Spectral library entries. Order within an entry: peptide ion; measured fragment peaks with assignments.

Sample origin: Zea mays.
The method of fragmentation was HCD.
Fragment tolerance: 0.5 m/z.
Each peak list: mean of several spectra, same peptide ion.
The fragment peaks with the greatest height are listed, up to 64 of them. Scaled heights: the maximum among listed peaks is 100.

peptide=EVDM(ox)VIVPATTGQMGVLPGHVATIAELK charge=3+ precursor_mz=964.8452
263.09=25
270.26=9
326.22=12 b3-H2O
344.24=10 b3
360.26=7
381.26=10
460.38=11 y4
461.31=10
462.32=7
473.22=42 b4-H2O
474.22=11 b4-H2O iso1
475.29=15
480.34=8
491.27=20 b4
526.36=11
544.34=26
556.39=19 y5-NH3
557.40=7 y5-NH3 iso1
562.33=14 a5
563.34=7
572.35=29 b5-H2O
573.40=15 y5
574.40=11
639.43=10
640.39=6
658.48=10
675.49=10
676.47=8
685.45=12 b6-H2O
686.41=6 b6-H2O iso1
687.41=12
703.46=19 b6
704.45=8 b6 iso1
738.53=7
744.43=6
745.53=15 y7
747.51=6
815.57=7
825.52=6
843.54=20
844.55=16 y8
938.60=6
956.57=20 b19^2
957.59=11
989.62=13
990.58=7
1037.44=14
1038.41=13
1046.43=100 y21^2
1047.23=33
1095.94=27 y22^2
1096.74=10
1135.74=85 y11
1136.73=48 y11 iso1
1137.75=12
1152.41=9 y23^2
1248.83=34 y12
1249.81=21 y12 iso1
1250.79=7
1347.89=8 y13
1404.92=24 y14
1405.90=18 y14 iso1
1535.94=11 y15
1536.96=10 y15 iso1
P(correct): 99%